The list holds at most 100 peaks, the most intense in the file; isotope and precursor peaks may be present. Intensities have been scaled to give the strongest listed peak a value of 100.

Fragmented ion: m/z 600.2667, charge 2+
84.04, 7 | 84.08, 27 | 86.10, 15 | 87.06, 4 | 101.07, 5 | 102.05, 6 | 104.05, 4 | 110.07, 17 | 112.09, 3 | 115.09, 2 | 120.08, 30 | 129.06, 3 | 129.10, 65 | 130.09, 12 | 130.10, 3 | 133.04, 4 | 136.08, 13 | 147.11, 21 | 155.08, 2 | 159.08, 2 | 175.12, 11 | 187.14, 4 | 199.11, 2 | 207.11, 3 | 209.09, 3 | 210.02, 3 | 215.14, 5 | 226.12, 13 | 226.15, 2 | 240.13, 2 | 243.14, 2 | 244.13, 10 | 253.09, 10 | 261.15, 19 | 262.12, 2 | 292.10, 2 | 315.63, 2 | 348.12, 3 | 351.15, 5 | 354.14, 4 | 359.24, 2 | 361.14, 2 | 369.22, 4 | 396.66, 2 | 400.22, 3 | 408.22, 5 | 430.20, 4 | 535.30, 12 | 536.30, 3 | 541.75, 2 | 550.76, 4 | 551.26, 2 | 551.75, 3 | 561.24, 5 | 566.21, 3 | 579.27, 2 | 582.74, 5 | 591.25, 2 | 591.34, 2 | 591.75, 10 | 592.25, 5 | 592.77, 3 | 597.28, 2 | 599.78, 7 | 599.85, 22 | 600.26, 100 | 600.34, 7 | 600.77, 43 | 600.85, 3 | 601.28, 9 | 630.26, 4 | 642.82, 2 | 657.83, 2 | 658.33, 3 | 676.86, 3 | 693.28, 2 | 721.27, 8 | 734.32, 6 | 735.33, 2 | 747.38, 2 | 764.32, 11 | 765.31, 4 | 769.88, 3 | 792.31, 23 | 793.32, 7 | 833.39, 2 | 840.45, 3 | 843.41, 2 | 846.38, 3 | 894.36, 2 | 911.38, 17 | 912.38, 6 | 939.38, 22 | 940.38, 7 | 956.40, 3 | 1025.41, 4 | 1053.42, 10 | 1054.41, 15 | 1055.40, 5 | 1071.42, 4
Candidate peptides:
1) RSGEMC[Carbamidomethyl]AFNK: 99%
Modifications: carbamidomethylation on C6
Molecular formula: C48H78N16O16S2
Monoisotopic mass: 1198.5223 Da
Precursor error: -2.9 ppm
Precursor neutral mass: 1198.519 Da
Order not shown by the fragments: R1-S2, G3-E4
Assignments: 84.04 -> immonium E-H2O | 84.08 -> immonium K-NH3 | 87.06 -> immonium N | 102.05 -> immonium E | 104.05 -> immonium M | 112.09 -> immonium R-NH3 | 120.08 -> immonium F | 129.10 -> y(1)-H2O | 130.09 -> y(1)-NH3 | 130.10 -> y(1)-H2O iso1 | 133.04 -> immonium C(cam) | 147.11 -> y(1) | 244.13 -> y(2)-NH3 | 261.15 -> y(2) | 361.14 -> b(6)^2 | 396.66 -> b(7)^2 | 408.22 -> y(3) | 430.20 -> b(4) | 561.24 -> b(5) | 591.25 -> precursor-H2O^2 | 591.75 -> precursor-NH3^2 | 592.25 -> precursor-NH3^2 iso1 | 600.26 -> precursor^2 | 600.77 -> precursor^2 iso1 | 601.28 -> precursor^2 iso2 | 693.28 -> a(6) | 721.27 -> b(6) | 764.32 -> a(7) | 765.31 -> a(7) iso1 | 792.31 -> b(7) | 793.32 -> b(7) iso1 | 911.38 -> a(8) | 912.38 -> a(8) iso1 | 939.38 -> b(8) | 940.38 -> b(8) iso1 | 956.40 -> y(8) | 1025.41 -> y(9)-H2O | 1053.42 -> b(9)

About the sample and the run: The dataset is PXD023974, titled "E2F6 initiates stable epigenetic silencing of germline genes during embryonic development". Sample organism: Mus musculus. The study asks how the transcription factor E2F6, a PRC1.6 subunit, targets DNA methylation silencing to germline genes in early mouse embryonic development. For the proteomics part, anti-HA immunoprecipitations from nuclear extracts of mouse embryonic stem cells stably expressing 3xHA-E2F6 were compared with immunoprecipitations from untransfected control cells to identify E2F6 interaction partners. Recorded for this sample: strain: E14TG2a embryonic stem cells; material: nuclear extract; genotype: control (no tagged E2F6); treatment: anti-HA immunoprecipitation. MS instrument: Q Exactive Plus.